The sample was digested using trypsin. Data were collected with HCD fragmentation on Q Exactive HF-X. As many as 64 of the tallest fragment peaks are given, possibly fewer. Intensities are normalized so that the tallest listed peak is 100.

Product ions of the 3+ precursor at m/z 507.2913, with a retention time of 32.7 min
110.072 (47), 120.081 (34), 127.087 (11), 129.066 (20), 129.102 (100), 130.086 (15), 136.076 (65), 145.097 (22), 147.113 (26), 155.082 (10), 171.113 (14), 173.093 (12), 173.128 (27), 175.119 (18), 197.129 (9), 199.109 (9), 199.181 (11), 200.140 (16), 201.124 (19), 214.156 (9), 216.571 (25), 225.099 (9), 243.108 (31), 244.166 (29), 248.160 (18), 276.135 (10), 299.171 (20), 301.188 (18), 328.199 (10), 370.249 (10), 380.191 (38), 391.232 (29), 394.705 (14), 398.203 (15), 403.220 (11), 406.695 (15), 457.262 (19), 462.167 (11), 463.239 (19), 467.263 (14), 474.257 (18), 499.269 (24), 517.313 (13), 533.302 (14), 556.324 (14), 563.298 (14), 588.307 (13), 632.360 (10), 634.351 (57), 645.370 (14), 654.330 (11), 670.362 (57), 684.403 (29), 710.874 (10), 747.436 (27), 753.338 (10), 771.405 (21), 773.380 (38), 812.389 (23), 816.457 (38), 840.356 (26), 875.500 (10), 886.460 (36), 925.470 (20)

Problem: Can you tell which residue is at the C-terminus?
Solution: Lysine (K).

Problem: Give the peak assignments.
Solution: 147.11 -> y1, 248.16 -> y2, 533.30 -> y4, 634.35 -> y5, 747.44 -> y6, 875.50 -> y7, 632.36 -> y10²⁺, 370.25 -> b3, 517.31 -> b4, 645.37 -> b5, 129.10 -> y1-H2O, 130.09 -> y1-NH3, 120.08 -> b2-H2O²⁺

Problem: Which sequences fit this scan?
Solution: KQIFQQLTERTK [almost certain]
Likely co-fragmented peptide: LARASGNYATVISHNPETK/4 at m/z 508.02, with 474.26 -> y4, 670.36 -> b7, 812.39 -> y7, 925.47 -> y8